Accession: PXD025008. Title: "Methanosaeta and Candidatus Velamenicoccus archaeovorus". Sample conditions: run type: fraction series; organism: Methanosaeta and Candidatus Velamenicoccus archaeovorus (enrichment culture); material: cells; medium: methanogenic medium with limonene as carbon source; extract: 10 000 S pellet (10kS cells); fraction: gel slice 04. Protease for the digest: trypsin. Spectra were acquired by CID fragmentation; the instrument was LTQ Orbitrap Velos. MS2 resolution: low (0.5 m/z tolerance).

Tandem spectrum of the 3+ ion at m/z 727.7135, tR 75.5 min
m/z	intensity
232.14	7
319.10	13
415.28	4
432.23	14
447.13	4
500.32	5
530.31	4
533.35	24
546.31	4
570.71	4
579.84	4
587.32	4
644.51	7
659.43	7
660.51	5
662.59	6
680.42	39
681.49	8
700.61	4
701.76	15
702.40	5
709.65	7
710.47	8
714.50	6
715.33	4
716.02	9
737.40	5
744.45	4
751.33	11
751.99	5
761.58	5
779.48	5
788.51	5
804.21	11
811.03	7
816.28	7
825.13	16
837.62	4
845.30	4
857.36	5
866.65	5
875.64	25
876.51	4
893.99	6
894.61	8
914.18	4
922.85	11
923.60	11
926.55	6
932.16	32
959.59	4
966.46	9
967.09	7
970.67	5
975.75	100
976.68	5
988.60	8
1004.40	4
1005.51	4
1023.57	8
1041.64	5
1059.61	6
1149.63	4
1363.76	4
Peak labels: y_2 (232.14), y_3 (319.10), y_4 (432.23), y_5 (533.35), y_6 (680.42), y_7 (779.48), y_8 (894.61), y_9 (1023.57), b_4 (500.32), b_6 (744.45), b_8 (988.60), b_9 (1059.61), b_9++ (530.31), b_10++ (579.84), b_11++ (644.51), b_12++ (701.76), b_13++ (751.33), b_14++ (825.13), b_15++ (875.64), b_16++ (932.16), b_17++ (975.75), y_4-NH3 (415.28), b_9-H2O (1041.64), b_17-H2O++ (966.46), y_6 iso1 (681.49)
What it could be: {"ELEKPFLMAVEDVFTISGR": "secure, 99%"}
Calculated monoisotopic mass: 2180.1187 Da
Error: -0.0 ppm
Share of listed intensity explained: 64%
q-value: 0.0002
Neutral mass: 2180.119 Da
Residues whose order the peaks leave open: E1-K4, P5-F6, L7-M8, G18-R19